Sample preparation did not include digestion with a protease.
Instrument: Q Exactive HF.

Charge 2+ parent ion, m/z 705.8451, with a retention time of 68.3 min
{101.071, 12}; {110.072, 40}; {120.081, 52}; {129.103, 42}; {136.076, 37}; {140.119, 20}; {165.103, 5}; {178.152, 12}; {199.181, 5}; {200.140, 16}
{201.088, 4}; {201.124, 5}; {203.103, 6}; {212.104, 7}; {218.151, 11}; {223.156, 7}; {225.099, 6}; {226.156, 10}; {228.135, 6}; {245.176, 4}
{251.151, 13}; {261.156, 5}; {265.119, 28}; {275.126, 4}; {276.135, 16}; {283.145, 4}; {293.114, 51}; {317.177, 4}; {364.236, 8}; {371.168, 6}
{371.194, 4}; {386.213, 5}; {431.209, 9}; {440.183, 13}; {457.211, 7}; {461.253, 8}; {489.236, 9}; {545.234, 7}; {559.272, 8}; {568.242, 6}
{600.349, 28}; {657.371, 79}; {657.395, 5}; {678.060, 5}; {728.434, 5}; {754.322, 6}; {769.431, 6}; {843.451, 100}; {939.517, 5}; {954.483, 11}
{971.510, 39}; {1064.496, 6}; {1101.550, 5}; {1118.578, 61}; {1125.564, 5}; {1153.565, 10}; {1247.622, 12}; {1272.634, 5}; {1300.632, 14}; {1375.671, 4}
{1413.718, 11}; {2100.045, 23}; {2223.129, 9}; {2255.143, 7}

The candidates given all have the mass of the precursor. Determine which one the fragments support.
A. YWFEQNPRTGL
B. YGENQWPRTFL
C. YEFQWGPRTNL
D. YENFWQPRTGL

It is C, YEFQWGPRTNL. Match counts for b and y ions: 3 for A, 1 for B, 11 for C and 3 for D.

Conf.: 0.99
Fragment annotation: 843.451 = y7 | 657.371 = y6 | 1118.578 = y9 | 120.081 = imm F | 293.114 = b2 | 971.510 = y8 | 136.076 = imm Y | 265.119 = a2 | 600.349 = y5 | 276.135 = internal FQ | 440.183 = b3 | 1247.622 = y10 | 101.071 = imm Q | 954.483 = y8-NH3 | 1064.496 = b8 | 754.322 = b5 | 568.242 = b4 | 228.135 = y2-H2O | 1101.550 = y9-NH3